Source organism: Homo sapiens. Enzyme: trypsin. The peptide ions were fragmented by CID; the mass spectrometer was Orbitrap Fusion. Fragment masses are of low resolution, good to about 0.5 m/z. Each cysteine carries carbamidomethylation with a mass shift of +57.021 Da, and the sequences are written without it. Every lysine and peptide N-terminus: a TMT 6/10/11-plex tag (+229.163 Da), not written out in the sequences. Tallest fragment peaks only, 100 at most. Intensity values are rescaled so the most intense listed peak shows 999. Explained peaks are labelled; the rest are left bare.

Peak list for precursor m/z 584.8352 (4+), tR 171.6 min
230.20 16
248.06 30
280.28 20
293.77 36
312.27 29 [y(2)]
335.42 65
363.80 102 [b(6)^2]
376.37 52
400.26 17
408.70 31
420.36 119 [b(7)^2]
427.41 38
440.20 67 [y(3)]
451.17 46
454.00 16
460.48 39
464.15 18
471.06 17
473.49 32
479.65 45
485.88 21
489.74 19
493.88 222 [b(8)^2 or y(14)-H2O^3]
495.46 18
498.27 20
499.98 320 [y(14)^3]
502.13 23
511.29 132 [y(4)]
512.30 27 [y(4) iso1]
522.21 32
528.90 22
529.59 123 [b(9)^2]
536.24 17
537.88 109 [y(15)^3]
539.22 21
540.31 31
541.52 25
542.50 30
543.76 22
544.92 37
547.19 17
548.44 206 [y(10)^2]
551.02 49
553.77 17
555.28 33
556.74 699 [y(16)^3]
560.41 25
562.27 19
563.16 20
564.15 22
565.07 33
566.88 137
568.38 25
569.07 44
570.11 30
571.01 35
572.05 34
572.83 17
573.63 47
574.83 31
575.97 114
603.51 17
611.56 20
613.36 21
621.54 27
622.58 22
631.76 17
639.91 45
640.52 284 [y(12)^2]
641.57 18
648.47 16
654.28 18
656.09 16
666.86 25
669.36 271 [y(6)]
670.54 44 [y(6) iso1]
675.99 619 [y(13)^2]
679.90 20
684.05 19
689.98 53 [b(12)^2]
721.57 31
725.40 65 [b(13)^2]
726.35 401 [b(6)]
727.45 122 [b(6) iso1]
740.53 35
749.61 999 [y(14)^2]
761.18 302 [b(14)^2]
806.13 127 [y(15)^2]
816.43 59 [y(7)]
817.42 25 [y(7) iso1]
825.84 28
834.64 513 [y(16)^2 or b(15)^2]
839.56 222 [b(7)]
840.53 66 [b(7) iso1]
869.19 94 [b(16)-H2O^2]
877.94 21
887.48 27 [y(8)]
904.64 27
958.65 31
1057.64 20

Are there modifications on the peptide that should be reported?
Modifications to report: none.

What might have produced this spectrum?
- GLVGIGLFALAHAAFSAAQHR - 0.99

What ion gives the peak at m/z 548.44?
The peak at m/z 548.44 is the ion y(10)^2, which here means the last 10 residues (HAAFSAAQHR), charge 2+.

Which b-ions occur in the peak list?
b6, b7, b9, b12, b13 and b14.

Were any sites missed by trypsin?
Missed cleavages: none.